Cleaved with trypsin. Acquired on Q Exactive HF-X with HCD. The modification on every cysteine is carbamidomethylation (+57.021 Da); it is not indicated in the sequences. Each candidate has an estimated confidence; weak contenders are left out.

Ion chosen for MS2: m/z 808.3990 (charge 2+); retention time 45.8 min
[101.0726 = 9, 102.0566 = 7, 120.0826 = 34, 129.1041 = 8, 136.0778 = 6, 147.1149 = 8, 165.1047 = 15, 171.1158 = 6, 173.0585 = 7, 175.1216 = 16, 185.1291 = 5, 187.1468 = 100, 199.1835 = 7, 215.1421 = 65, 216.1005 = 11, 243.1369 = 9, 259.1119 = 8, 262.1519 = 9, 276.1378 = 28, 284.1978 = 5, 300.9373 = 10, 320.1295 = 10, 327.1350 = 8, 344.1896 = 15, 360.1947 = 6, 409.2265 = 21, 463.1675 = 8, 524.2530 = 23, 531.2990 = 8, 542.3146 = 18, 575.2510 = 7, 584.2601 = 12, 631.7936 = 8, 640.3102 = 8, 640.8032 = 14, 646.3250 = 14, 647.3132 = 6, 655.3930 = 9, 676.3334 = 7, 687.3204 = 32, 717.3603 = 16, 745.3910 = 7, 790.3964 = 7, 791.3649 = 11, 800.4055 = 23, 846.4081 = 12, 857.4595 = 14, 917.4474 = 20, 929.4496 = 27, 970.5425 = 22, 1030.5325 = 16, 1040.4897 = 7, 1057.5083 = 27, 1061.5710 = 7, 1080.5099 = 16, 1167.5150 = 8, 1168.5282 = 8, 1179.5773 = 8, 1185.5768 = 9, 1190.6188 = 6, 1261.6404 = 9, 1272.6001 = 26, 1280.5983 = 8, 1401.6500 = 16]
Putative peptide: TLESQQELYDFSR 0.99
Elemental formula: C70H106N18O26; Monoisotopic mass: 1614.7526 Da; Precursor mass error: +19.1 ppm; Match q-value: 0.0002; Taxon: Brochothrix thermosphacta; Residues the ladder does not order: T1-L2
What each peak is: y1 175.1216, y2 262.1519, y3 409.2265, y4 524.2530, y5 687.3204, y6 800.4055, y7 929.4496, y8 1057.5083, y9 1185.5768, y10 1272.6001, y11 1401.6500, b2 215.1421, b3 344.1896, y8-NH3 1040.4897, y9-NH3 1168.5282, a2 187.1468, internal SQ 216.1005, internal LE 243.1369, Imm-Q 101.0726, Imm-E 102.0566, Imm-F 120.0826, Imm-Y 136.0778